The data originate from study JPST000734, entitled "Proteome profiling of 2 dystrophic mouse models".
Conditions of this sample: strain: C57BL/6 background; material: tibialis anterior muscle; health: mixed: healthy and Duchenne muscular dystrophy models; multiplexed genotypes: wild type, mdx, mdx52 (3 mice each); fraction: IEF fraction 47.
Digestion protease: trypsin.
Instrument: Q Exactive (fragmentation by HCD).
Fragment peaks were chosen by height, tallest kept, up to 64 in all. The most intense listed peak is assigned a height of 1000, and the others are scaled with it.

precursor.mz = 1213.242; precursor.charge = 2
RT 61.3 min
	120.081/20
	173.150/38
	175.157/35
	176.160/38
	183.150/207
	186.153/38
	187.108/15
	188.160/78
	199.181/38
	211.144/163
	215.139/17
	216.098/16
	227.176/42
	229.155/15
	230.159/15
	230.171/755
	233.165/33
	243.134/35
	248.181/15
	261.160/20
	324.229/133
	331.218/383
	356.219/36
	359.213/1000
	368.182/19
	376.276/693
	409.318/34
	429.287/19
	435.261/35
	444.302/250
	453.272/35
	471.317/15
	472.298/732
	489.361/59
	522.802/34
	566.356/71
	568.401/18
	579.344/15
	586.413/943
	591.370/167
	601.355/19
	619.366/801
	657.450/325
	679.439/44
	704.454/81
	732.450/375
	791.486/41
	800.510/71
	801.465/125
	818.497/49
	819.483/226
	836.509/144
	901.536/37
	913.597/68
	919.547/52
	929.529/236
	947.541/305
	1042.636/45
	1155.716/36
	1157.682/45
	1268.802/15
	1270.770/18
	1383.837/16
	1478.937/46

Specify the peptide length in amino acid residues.
Number of residues: 17.

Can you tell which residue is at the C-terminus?
K = lysine.

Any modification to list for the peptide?
Yes, the peptide is modified: a TMT 6/10/11-plex tag on the N-terminus, methylation on E13 and a TMT 6/10/11-plex tag on K17.

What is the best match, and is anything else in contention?
(+229.16)-EIFLSQPILLELE(+14.02)APLK(+229.16) (confidence 0.90)

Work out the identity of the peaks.
y1: 376.276
y2: 489.361
y3: 586.413
y4: 657.450
y5: 800.510
y6: 913.597
y7: 1042.636
y8: 1155.716
y9: 1268.802
y11: 1478.937
b1: 359.213
b2: 472.298
b3: 619.366
b4: 732.450
b5: 819.483
b6: 947.541
b8: 1157.682
b9: 1270.770
b10: 1383.837
y3-H2O: 568.401
b3-H2O: 601.355
b5-H2O: 801.465
b6-H2O: 929.529
a1: 331.218
a2: 444.302
a3: 591.370
a4: 704.454
a5: 791.486
a6: 919.547
internal PI-CO: 183.150
internal IL-CO: 199.181
internal PI: 211.144
internal LE-CO: 215.139
internal SQ: 216.098
internal IL: 227.176
internal IF-CO: 233.165
internal LE: 243.134
internal IF: 261.160
internal PIL: 324.229
internal LLE: 356.219
internal PILLE: 566.356
internal PILLEL: 679.439
Imm-F: 120.081
whole tag: 230.171

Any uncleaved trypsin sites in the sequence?
No, none.

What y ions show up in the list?
y1, y2, y3, y4, y5, y6, y7, y8, y9 and y11.

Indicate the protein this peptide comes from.
Serine/threonine-protein phosphatase PP1-alpha catalytic subunit (Ppp1ca, P62137), residues 44 to 60; number of other genes with the same peptide: 2.